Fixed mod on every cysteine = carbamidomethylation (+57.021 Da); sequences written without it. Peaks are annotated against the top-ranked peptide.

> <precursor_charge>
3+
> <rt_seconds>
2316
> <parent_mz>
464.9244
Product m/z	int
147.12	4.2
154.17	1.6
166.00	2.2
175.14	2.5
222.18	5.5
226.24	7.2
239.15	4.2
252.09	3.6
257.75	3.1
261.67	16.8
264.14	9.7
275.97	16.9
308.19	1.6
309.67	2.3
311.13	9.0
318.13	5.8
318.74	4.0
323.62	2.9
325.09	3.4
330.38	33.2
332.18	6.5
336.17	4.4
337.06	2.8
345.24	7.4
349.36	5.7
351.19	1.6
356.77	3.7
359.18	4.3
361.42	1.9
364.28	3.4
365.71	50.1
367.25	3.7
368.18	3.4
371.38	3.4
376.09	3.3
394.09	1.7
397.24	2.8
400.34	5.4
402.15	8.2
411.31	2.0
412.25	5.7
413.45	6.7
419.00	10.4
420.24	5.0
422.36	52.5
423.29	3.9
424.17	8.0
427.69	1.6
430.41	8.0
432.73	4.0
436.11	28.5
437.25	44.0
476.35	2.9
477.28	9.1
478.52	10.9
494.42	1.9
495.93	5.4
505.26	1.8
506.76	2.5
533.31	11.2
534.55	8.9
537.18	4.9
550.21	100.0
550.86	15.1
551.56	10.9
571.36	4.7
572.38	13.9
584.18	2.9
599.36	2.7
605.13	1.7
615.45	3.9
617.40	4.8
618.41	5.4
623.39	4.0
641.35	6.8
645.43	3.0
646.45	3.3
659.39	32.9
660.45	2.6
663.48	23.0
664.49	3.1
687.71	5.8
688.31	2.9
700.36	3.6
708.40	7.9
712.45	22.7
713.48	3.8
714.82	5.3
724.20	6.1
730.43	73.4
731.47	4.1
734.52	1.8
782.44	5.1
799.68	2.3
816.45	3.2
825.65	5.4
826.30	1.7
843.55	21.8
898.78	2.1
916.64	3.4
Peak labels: y1 +K 147.12 | y4 +TTQ 477.28 | y6 +S[Dehydrated]L 659.39 | y6^2+ 330.38 | y7 +A 730.43 | y7^2+ 365.71 | y8 +L 843.55 | y8^2+ 422.36 | y11^2+ +NAL 571.36 | b2 +NH 252.09 | b4 +NA 437.25 | b5 +L 550.21 | b5^2+ 275.97 | b6 +L 663.48 | b6^2+ 332.18 | b8^2+ +AS[Dehydrated] 402.15 | y5-H2O 572.38 | y7-H2O 712.45 | b5-NH3 533.31 | b11-H2O^2+ 550.86 | y6 M+1 660.45 | b6 M+1 664.49 | y7-H2O M+1 713.48 | y7 M+1 731.47
Proposed peptide: NHNALLAS[Dehydrated]LTTQK [favoured, 75%]
Neutral mass: 1391.751 Da

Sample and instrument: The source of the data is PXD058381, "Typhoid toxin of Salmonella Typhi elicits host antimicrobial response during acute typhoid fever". The sample is from Homo sapiens. Conditions of this sample: material: blood plasma, immunodepleted of 14 abundant proteins. Cleavage enzyme: trypsin. Spectra were acquired by CID fragmentation; the instrument was LTQ Orbitrap Elite. Fragment masses are of low resolution, good to about 0.5 m/z.